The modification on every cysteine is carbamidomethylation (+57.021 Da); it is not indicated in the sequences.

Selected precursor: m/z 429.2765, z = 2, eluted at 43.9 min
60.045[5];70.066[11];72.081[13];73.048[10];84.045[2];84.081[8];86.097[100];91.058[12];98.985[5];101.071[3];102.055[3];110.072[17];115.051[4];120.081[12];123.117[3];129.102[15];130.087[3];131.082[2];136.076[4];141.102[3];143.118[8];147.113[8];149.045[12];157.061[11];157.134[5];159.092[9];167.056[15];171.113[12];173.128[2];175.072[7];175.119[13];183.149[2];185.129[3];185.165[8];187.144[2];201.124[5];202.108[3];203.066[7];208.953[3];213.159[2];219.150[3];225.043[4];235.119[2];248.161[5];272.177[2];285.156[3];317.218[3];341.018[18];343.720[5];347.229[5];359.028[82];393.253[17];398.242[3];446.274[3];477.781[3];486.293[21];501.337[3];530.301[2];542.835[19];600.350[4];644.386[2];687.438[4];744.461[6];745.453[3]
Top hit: LGGGLIVTK
Certainty: almost certain
Modifications: none; Molecular formula: C39H72N10O11; Monoisotopic mass: 856.5382 Da; Mass error: +0.3 ppm; Matched intensity: 32%; Source protein: Uncharacterized protein (Esi_0026_0084, D8LJL2); Protein positions: 239-247; Neutral mass: 856.538 Da; Order taken from the database: none
Annotation:
60.045[5] <unknown>;70.066[11] <unknown>;72.081[13] <immonium V>;73.048[10] <unknown>;84.045[2] <unknown>;84.081[8] <immonium K-NH3>;86.097[100] <immonium L/I>;91.058[12] <unknown>;98.985[5] <unknown>;101.071[3] <unknown>;102.055[3] <unknown>;110.072[17] <unknown>;115.051[4] <unknown>;120.081[12] <unknown>;123.117[3] <unknown>;129.102[15] <y1-H2O>;130.087[3] <y1-NH3>;131.082[2] <unknown>;136.076[4] <unknown>;141.102[3] <unknown>;143.118[8] <a2>;147.113[8] <y1>;149.045[12] <unknown>;157.061[11] <unknown>;157.134[5] <unknown>;159.092[9] <unknown>;167.056[15] <unknown>;171.113[12] <b2>;173.128[2] <unknown>;175.072[7] <unknown>;175.119[13] <unknown>;183.149[2] <unknown>;185.129[3] <unknown>;185.165[8] <unknown>;187.144[2] <unknown>;201.124[5] <unknown>;202.108[3] <unknown>;203.066[7] <unknown>;208.953[3] <unknown>;213.159[2] <unknown>;219.150[3] <unknown>;225.043[4] <unknown>;235.119[2] <unknown>;248.161[5] <y2>;272.177[2] <unknown>;285.156[3] <b4>;317.218[3] <unknown>;341.018[18] <unknown>;343.720[5] <unknown>;347.229[5] <y3>;359.028[82] <unknown>;393.253[17] <unknown>;398.242[3] <b5>;446.274[3] <unknown>;477.781[3] <unknown>;486.293[21] <unknown>;501.337[3] <unknown>;530.301[2] <unknown>;542.835[19] <unknown>;600.350[4] <unknown>;644.386[2] <unknown>;687.438[4] <y7>;744.461[6] <y8>;745.453[3] <unknown>

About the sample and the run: The sample originates from Ectocarpus siliculosus. Digestion: trypsin. How were the spectra acquired? On Q Exactive HF-X, using HCD.